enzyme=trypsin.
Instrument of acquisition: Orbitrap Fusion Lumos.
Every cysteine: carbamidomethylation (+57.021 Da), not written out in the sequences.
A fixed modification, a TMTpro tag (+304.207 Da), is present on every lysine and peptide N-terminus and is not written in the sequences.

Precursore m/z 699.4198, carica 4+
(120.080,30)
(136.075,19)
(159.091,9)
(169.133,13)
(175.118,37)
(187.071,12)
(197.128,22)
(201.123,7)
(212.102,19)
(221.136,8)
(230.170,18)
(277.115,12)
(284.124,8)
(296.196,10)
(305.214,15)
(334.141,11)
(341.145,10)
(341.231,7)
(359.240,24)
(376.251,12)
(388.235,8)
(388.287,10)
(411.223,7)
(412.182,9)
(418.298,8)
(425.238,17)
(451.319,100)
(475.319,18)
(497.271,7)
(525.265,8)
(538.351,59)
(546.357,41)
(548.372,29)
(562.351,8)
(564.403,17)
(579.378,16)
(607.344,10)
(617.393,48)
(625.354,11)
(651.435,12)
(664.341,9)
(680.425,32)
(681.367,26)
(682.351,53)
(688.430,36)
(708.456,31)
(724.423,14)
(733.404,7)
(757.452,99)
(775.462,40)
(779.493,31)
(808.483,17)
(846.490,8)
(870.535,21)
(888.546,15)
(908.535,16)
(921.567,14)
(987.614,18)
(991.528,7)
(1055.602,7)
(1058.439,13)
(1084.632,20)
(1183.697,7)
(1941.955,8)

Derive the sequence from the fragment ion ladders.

The precursor sits at m/z 699.4198 with charge 4+, so the neutral mass is 2793.650 Da.

From a start of water plus a proton (19.018), the y ions read from the C-terminal end:
y1 451.319: +432.301 = K(+304.21)
y2 579.378: +128.059 = Q
y3 680.425: +101.047 = T
y4 808.483: +128.058 = Q
y5 921.567: +113.084 = L/I
y6 1084.632: +163.065 = Y
y7 1183.697: +99.065 = V
How far from the last y ion to MH+? 1610.96 = residues not identified by this step

For the b series, read from the N-terminus and start from a proton (1.007):
b1 376.251: +375.244 = A with the terminal +304.21
b2 475.319: +99.068 = V
b3 546.357: +71.038 = A
b4 617.393: +71.036 = A
b5 688.430: +71.037 = A
b6 775.462: +87.032 = S
b7 888.546: +113.084 = L/I
b8 987.614: +99.068 = V

b 987.614 plus y 1183.697 differs from the neutral mass plus two protons by 624.35 = residues not identified by this step

From these steps alone: AVAAASLV[gap 624.35]VYLQTQK. Leu and Ile weigh the same, so both are written L.

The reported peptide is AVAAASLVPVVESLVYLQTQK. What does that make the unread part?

PVVESL weighs 624.348, for the gap of 624.35.
The whole peptide comes to 2793.650 Da, against 2793.650 measured.

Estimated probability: 99%
Fragment annotation: y1 = 451.319, b6-H2O = 757.452, b4 = 617.393, b3 = 546.357, b6 = 775.462, b5 = 688.430, y3 = 680.425, internal-VP = 197.128, b7-H2O = 870.535, y6 = 1084.632, imm(Y) = 136.075, b2 = 475.319, b8 = 987.614, y4 = 808.483, internal-PVVE = 425.238, y2 = 579.378, b7 = 888.546, intact tag = 305.214, y5 = 921.567, internal-VP-CO = 169.133, b1 = 376.251, internal-PVVESL = 625.354, internal-VPV = 296.196, y2-NH3 = 562.351, y7 = 1183.697, internal-SL = 201.123